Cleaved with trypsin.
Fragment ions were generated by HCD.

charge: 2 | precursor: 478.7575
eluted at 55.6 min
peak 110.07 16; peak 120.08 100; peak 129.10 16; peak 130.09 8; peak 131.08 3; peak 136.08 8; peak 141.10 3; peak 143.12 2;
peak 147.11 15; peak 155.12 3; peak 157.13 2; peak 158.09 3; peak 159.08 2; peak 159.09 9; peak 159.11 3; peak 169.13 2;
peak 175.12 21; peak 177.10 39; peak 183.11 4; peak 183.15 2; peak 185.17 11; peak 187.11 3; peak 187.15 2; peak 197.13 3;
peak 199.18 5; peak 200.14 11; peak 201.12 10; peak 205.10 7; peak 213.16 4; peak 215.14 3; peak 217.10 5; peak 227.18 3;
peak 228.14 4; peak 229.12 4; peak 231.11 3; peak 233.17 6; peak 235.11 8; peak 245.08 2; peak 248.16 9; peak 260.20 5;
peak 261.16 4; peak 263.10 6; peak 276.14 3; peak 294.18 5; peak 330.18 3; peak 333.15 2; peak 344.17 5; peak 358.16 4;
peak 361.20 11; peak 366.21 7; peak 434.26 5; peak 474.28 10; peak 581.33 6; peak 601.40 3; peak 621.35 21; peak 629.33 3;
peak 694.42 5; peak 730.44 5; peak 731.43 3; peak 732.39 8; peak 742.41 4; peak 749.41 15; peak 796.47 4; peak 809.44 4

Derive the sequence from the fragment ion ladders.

Precursor record: m/z 478.7575 | charge 2+ | neutral mass 955.500 Da.

y series | from C-terminus | start H2O + H+ (19.018):
y1 147.11: +128.09 = K
y2 248.16: +101.05 = T
y4 434.26: +186.10 = maybe S + V; order not shown
y5 581.33: +147.07 = F
y6 694.42: +113.09 = L/I
y7 809.44: +115.02 = D
From the last y ion to the intact peptide (MH+): 147.07 = F

Sequence with mass gaps: FDLF<186.10>TK. Leu and Ile weigh the same, so both are written L.

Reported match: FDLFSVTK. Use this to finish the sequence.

The gap of 186.10 is SV, calculated 186.100.
Calculated mass 955.501 Da; observed 955.500 Da.

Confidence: 99%
Ion assignments: {"147.11": "y1 +K", "248.16": "y2 +T", "434.26": "y4 +SV", "581.33": "y5 +F", "694.42": "y6 +L", "809.44": "y7 +D", "263.10": "b2 +FD", "129.10": "y1-H2O", "130.09": "y1-NH3", "235.11": "a2", "120.08": "imm F"}